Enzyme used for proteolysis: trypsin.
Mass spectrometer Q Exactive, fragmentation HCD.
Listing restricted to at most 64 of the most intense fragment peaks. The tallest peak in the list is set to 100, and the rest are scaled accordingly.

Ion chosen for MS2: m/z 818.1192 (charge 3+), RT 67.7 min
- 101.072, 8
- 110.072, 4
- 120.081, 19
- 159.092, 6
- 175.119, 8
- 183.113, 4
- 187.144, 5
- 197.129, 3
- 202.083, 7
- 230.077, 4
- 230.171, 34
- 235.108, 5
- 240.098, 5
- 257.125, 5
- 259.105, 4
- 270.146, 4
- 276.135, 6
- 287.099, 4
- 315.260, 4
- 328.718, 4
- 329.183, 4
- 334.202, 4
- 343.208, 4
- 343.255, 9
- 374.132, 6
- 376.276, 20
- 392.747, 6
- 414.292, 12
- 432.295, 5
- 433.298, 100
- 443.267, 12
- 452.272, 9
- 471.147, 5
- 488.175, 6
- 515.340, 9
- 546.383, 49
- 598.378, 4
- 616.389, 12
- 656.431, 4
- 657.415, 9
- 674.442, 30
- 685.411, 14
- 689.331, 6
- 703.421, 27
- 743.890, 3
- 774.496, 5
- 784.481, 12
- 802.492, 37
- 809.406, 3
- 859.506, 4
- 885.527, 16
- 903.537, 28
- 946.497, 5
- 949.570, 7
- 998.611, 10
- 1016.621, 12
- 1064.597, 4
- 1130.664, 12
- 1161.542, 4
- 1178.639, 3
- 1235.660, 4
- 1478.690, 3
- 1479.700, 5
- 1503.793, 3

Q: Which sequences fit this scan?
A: [TMT6plex]-LATTSVTLNSGNDFQQLGK[TMT6plex] (90%); else [TMT6plex]-LATTSVTLNSGNDQFQLGK[TMT6plex] (5%)
The peaks leave doubt about the order of one residue pair.

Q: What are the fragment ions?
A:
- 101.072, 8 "immonium Q"
- 110.072, 4 "n/a"
- 120.081, 19 "immonium F"
- 159.092, 6 "n/a"
- 175.119, 8 "n/a"
- 183.113, 4 "n/a"
- 187.144, 5 "n/a"
- 197.129, 3 "n/a"
- 202.083, 7 "internal NS"
- 230.077, 4 "internal ND"
- 230.171, 34 "intact tag"
- 235.108, 5 "n/a"
- 240.098, 5 "n/a"
- 257.125, 5 "internal QQ"
- 259.105, 4 "internal NSG"
- 270.146, 4 "n/a"
- 276.135, 6 "internal FQ"
- 287.099, 4 "internal GND"
- 315.260, 4 "a1+"
- 328.718, 4 "n/a"
- 329.183, 4 "internal TLN"
- 334.202, 4 "n/a"
- 343.208, 4 "n/a"
- 343.255, 9 "b1+"
- 374.132, 6 "internal SGND"
- 376.276, 20 "y1+"
- 392.747, 6 "n/a"
- 414.292, 12 "b2+"
- 432.295, 5 "n/a"
- 433.298, 100 "y2+"
- 443.267, 12 "n/a"
- 452.272, 9 "n/a"
- 471.147, 5 "n/a"
- 488.175, 6 "n/a"
- 515.340, 9 "b3+"
- 546.383, 49 "y3+"
- 598.378, 4 "b4-H2O+"
- 616.389, 12 "b4+"
- 656.431, 4 "y4-H2O+"
- 657.415, 9 "y4-NH3+"
- 674.442, 30 "y4+"
- 685.411, 14 "b5-H2O+"
- 689.331, 6 "n/a"
- 703.421, 27 "b5+"
- 743.890, 3 "n/a"
- 774.496, 5 "a6+"
- 784.481, 12 "b6-H2O+"
- 802.492, 37 "b6+"
- 809.406, 3 "n/a"
- 859.506, 4 "n/a"
- 885.527, 16 "b7-H2O+"
- 903.537, 28 "b7+"
- 946.497, 5 "n/a"
- 949.570, 7 "y6+"
- 998.611, 10 "b8-H2O+"
- 1016.621, 12 "b8+"
- 1064.597, 4 "y7+"
- 1130.664, 12 "b9+"
- 1161.542, 4 "n/a"
- 1178.639, 3 "y8+"
- 1235.660, 4 "y9+"
- 1478.690, 3 "n/a"
- 1479.700, 5 "n/a"
- 1503.793, 3 "b13+"

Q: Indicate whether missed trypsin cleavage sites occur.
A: None.

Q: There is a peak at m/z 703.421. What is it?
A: m/z 703.421 is due to b5+, that is, the first 5 residues (LATTS), charge 1+.

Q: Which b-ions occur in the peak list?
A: b1, b2, b3, b4, b5, b6, b7, b8, b9 and b13.

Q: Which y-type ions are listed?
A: y1, y2, y3, y4, y6, y7, y8 and y9.